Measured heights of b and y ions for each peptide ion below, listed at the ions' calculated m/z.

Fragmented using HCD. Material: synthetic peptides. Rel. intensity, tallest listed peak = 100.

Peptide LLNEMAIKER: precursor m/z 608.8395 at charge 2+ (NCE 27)
<peaks>
- 175.119;35 <y1>
- 227.175;48 <b2>
- 304.162;11 <y2>
- 341.218;21 <b3>
- 374.213;15 <y6^2+>
- 432.257;13 <y3>
- 495.755;96 <y8^2+>
- 545.341;23 <y4>
- 552.298;50 <y9^2+>
- 616.378;48 <y5>
- 747.418;60 <y6>
- 876.461;36 <y7>
- 990.504;100 <y8>
</peaks>

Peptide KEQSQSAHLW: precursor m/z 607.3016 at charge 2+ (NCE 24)
<peaks>
- 205.097;7 <y1>
- 258.145;2 <b2>
- 318.181;23 <y2>
- 386.203;3 <b3>
- 448.715;80 <b8^2+>
- 455.240;8 <y3>
- 473.235;1 <b4>
- 478.733;1 <y8^2+>
- 505.257;100 <b9^2+>
- 526.277;2 <y4>
- 543.254;1 <y9^2+>
- 601.294;3 <b5>
- 613.309;5 <y5>
- 688.326;1 <b6>
- 759.363;9 <b7>
- 828.400;4 <y7>
- 896.422;19 <b8>
- 956.458;5 <y8>
- 1009.506;2 <b9>
- 1085.501;8 <y9>
</peaks>

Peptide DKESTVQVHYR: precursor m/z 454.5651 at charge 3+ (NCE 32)
<peaks>
- 175.119;38 <y1>
- 238.124;29 <y3^2+>
- 244.129;18 <b2>
- 287.658;8 <y4^2+>
- 338.182;48 <y2>
- 351.688;6 <y5^2+>
- 373.172;18 <b3>
- 401.222;13 <y6^2+>
- 451.746;12 <y7^2+>
- 460.204;3 <b4>
- 475.241;100 <y3>
- 495.262;20 <y8^2+>
- 559.783;12 <y9^2+>
- 561.251;17 <b5>
- 574.310;85 <y4>
- 660.320;11 <b6>
- 702.368;88 <y5>
- 788.378;4 <b7>
- 801.437;24 <y6>
- 887.447;1 <b8>
- 902.484;10 <y7>
- 989.516;3 <y8>
</peaks>

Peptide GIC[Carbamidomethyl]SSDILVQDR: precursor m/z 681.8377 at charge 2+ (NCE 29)
<peaks>
- 171.113;19 <b2>
- 175.119;25 <y1>
- 290.146;14 <y2>
- 331.143;29 <b3>
- 418.204;51 <y3>
- 505.208;1 <b5>
- 517.273;63 <y4>
- 596.785;18 <y10^2+>
- 620.234;6 <b6>
- 630.357;86 <y5>
- 733.319;8 <b7>
- 743.441;41 <y6>
- 846.403;3 <b8>
- 858.468;47 <y7>
- 945.500;74 <y8>
- 1032.532;100 <y9>
- 1192.563;49 <y10>
</peaks>

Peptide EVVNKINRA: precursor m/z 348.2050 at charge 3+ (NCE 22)
<peaks>
- 229.118;1 <b2>
- 301.193;16 <y5^2+>
- 342.208;2 <b6^2+>
- 358.214;94 <y6^2+>
- 360.199;21 <y3>
- 399.229;14 <b7^2+>
- 407.748;100 <y7^2+>
- 457.283;2 <y8^2+>
- 473.283;26 <y4>
- 601.378;11 <y5>
- 715.421;3 <y6>
</peaks>

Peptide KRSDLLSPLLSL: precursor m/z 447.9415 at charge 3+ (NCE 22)
<peaks>
- 132.102;29 <y1>
- 219.134;58 <y2>
- 244.135;1 <b4^2+>
- 300.677;1 <b5^2+>
- 332.218;2 <y3>
- 357.219;2 <b6^2+>
- 400.735;3 <b7^2+>
- 449.261;8 <b8^2+>
- 487.262;1 <b4>
- 505.803;67 <b9^2+>
- 542.355;1 <y5>
- 562.345;100 <b10^2+>
- 600.346;1 <b5>
- 605.861;63 <b11^2+>
- 629.387;1 <y6>
- 713.430;3 <b6>
- 800.462;6 <b7>
- 897.515;1 <b8>
- 1010.599;6 <b9>
</peaks>

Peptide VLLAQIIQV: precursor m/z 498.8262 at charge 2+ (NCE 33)
<peaks>
- 118.086;62 <y1>
- 213.160;88 <b2>
- 246.145;49 <y2>
- 326.244;37 <b3>
- 397.281;44 <b4>
- 525.340;100 <b5>
- 638.424;90 <b6>
</peaks>

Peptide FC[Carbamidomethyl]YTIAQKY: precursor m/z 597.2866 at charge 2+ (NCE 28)
<peaks>
- 182.081;5 <y1>
- 308.106;75 <b2>
- 310.176;31 <y2>
- 438.235;10 <y3>
- 443.737;1 <y7^2+>
- 471.170;9 <b3>
- 506.750;1 <b8^2+>
- 509.272;30 <y4>
- 523.752;11 <y8^2+>
- 572.217;9 <b4>
- 622.356;18 <y5>
- 685.301;4 <b5>
- 723.404;36 <y6>
- 756.339;3 <b6>
- 884.397;3 <b7>
- 886.467;100 <y7>
- 1012.492;1 <b8>
- 1046.498;19 <y8>
</peaks>

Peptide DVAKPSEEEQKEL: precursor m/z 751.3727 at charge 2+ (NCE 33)
<peaks>
- 132.102;7 <y1>
- 215.103;90 <b2>
- 286.140;25 <b3>
- 389.239;34 <y3>
- 414.235;7 <b4>
- 511.287;8 <b5>
- 517.298;8 <y4>
- 544.759;11 <y9^2+>
- 608.806;20 <y10^2+>
- 621.304;6 <b11^2+>
- 644.325;13 <y11^2+>
- 685.825;34 <b12^2+>
- 693.859;6 <y12^2+>
- 727.362;8 <b7>
- 856.405;15 <b8>
- 904.426;9 <y7>
- 985.447;17 <b9>
- 991.458;12 <y8>
- 1088.511;100 <y9>
- 1113.506;30 <b10>
- 1216.606;5 <y10>
- 1241.601;6 <b11>
- 1287.643;10 <y11>
</peaks>

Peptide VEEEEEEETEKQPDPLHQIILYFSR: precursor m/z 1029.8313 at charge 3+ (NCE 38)
<peaks>
- 175.119;35 <y1>
- 229.118;86 <b2>
- 262.151;11 <y2>
- 358.161;27 <b3>
- 409.219;17 <y3>
- 572.283;31 <y4>
- 588.830;23 <y9^2+>
- 685.367;49 <y5>
- 693.898;14 <y11^2+>
- 745.312;7 <b12^2+>
- 798.451;48 <y6>
- 799.938;7 <y13^2+>
- 874.331;6 <b7>
- 911.535;76 <y7>
- 928.015;5 <y15^2+>
- 1039.594;80 <y8>
- 1176.652;45 <y9>
- 1289.736;6 <y10>
- 1386.789;100 <y11>
- 1501.816;7 <y12>
- 1598.869;30 <y13>
</peaks>

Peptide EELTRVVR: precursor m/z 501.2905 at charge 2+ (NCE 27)
<peaks>
- 175.119;100 <y1>
- 259.092;23 <b2>
- 274.187;14 <y2>
- 372.248;94 <y6^2+>
- 373.256;19 <y3>
- 436.769;100 <y7^2+>
- 629.325;10 <b5>
- 728.394;10 <b6>
- 827.462;72 <b7>
</peaks>

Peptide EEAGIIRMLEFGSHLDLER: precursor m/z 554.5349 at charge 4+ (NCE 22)
<peaks>
- 259.092;4 <b2>
- 358.517;2 <y9^3+>
- 401.532;1 <y10^3+>
- 417.246;1 <y3>
- 439.226;1 <y11^3+>
- 463.738;7 <y8^2+>
- 532.273;2 <y4>
- 534.940;21 <y13^3+>
- 537.272;24 <y9^2+>
- 572.635;100 <y14^3+>
- 601.794;35 <y10^2+>
- 610.329;18 <y15^3+>
- 629.337;44 <y16^3+>
- 645.357;2 <y5>
- 653.016;50 <y17^3+>
- 658.336;7 <y11^2+>
- 696.030;3 <y18^3+>
- 723.856;5 <y12^2+>
</peaks>